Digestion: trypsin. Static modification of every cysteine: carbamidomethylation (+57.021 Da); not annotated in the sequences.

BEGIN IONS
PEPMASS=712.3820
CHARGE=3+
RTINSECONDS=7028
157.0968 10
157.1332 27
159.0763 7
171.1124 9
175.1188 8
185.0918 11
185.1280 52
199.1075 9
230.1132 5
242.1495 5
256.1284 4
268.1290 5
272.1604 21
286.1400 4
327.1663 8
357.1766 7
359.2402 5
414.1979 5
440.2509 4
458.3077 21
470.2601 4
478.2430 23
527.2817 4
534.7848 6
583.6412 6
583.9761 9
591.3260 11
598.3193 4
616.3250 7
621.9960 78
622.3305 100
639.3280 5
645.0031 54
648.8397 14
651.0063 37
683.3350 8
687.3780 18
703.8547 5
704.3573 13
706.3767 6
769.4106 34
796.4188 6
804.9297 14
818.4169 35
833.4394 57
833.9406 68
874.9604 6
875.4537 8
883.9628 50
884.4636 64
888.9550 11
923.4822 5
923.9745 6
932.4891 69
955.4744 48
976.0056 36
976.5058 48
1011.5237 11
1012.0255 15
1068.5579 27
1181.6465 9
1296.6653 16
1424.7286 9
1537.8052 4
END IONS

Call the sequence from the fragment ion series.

For precursor m/z 712.3820 and charge 3+: neutral mass 2134.124 Da.

y ladder (C-terminus first), start = water + proton (19.018):
y1 175.1188: +156.1010 = R
y3 359.2402: +184.1214 = a gap that fits A + L/I (order open)
y4 458.3077: +99.0675 = V
y6 687.3780: +229.0703 = a gap that fits D + N (order open)
y7 818.4169: +131.0389 = M
y8 955.4744: +137.0575 = H
y9 1068.5579: +113.0835 = L/I
y10 1181.6465: +113.0886 = L/I
y11 1296.6653: +115.0188 = D
y12 1424.7286: +128.0633 = Q
y13 1537.8052: +113.0766 = L/I
Step from the final y ion to the whole peptide (MH+): 597.33 = a stretch of undetermined residues

b ladder, read from the N-terminal end, beginning with a proton (1.007):
b2 185.1280: +184.1207 = a gap that fits A + L/I (order open)
b3 272.1604: +87.0324 = S
b5 470.2601: +198.0997 = a gap that fits P + T (order open)
b6 527.2817: +57.0216 = G
b7 598.3193: +71.0376 = A

Together the steps give {184.1207}S{198.0997}GALQDLLHM{229.0703}V{184.1214}R, with each open stretch written as its mass. L is written for L/I.

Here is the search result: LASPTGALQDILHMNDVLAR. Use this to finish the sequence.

184.1207 = LA (calculated 184.121)
198.0997 = PT (calculated 198.100)
229.0703 = ND (calculated 229.070)
184.1214 = LA (calculated 184.121)
Calculated mass 2134.120 Da; observed 2134.124 Da.

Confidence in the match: secure
Ions assigned: {"622.33": "y_17 3+ isotope", "622.00": "y_17 3+", "932.49": "y_17 2+", "833.94": "y_15 2+ isotope", "884.46": "y_16 2+ isotope", "833.44": "y_15 2+", "185.13": "b_2", "883.96": "y_16 2+", "955.47": "y_8", "976.51": "y_18 2+ isotope", "651.01": "y_18 3+", "976.01": "y_18 2+", "818.42": "y_7", "769.41": "y_13 2+", "157.13": "a_2", "1068.56": "y_9", "478.24": "y_8 2+", "272.16": "b_3", "458.31": "y_4", "687.38": "y_6", "1296.67": "y_11", "1012.03": "y_19 2+ isotope", "648.84": "y_11 2+", "804.93": "y_14 2+", "704.36": "y_12-NH3 2+", "591.33": "y_10 2+", "185.09": "internal SP", "888.96": "b_17 2+", "1011.52": "y_19 2+", "157.10": "internal SP-CO", "1424.73": "y_12", "171.11": "internal PT-CO", "1181.65": "y_10", "199.11": "internal PT", "175.12": "y_1", "875.45": "y_16-NH3 2+", "327.17": "internal PTGA", "357.18": "internal LQD", "159.08": "internal AS", "923.97": "y_17-NH3 2+", "874.96": "y_16-H2O 2+", "796.42": "y_14-NH3 2+", "706.38": "parent-H2O 3+", "534.78": "y_9 2+", "242.15": "internal LQ", "268.13": "internal SPT-H2O", "923.48": "y_17-H2O 2+", "359.24": "y_3", "230.11": "internal TGA", "470.26": "b_5", "1537.81": "y_13", "598.32": "b_7", "256.13": "internal ASP", "527.28": "b_6", "286.14": "internal SPT", "440.25": "internal PTGAL"}